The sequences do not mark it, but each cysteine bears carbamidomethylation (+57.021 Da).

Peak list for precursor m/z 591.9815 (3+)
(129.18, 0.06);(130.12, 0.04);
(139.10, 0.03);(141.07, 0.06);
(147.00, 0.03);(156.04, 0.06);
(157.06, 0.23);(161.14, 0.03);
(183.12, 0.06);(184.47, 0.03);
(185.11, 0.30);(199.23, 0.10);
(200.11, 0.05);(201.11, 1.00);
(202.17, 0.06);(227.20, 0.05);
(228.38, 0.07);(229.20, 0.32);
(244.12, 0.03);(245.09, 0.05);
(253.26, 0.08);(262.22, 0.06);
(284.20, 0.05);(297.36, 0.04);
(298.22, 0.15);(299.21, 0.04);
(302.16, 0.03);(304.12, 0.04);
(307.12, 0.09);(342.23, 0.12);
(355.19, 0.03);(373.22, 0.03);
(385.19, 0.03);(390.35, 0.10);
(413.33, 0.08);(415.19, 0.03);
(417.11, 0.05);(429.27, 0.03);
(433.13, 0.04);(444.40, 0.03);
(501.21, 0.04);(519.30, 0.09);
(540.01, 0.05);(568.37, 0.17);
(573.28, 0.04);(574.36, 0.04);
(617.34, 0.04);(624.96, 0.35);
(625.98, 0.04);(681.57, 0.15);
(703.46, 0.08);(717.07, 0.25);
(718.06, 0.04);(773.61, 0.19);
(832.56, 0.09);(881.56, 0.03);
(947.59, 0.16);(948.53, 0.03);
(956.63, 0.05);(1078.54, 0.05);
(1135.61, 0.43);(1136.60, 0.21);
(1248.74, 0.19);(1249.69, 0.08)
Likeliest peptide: DIIAILGMDELAEKDK (secure)
Mods: none | Theoretical neutral mass: 1772.9230 Da | Protein match: ATP synthase subunit beta (atpD, P57124) | Location: 378-393 | Precursor neutral mass: 1772.923 Da | Stretches of unproven order: D1-I2, L11-A12, D15-K16
Annotation:
262.22 → y2 +DK
390.35 → y3 +K
519.30 → y4 +E
703.46 → y6 +LA
832.56 → y7 +E
947.59 → y8 +D
1078.54 → y9 +M
540.01 → y9^2+
1135.61 → y10 +G
568.37 → y10^2+
1248.74 → y11 +L
624.96 → y11^2+
681.57 → y12^2+ +I
717.07 → y13^2+ +A
773.61 → y14^2+ +I
229.20 → b2 +DI
342.23 → b3 +I
413.33 → b4 +A
129.18 → y1-H2O
244.12 → y2-H2O
201.11 → a2
948.53 → y8 iso1
1136.60 → y10 iso1
1249.69 → y11 iso1

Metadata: The material is from Buchnera aphidicola str. APS (Acyrthosiphon pisum). Sample details: strain: APS (symbiont of Acyrthosiphon pisum); material: Buchnera cells isolated from pea aphids; host: Acyrthosiphon pisum line LSR1, 4th instar. Cleaved with trypsin. Acquisition was done on Orbitrap Fusion. The fragment scans are low resolution (about ±0.5 m/z).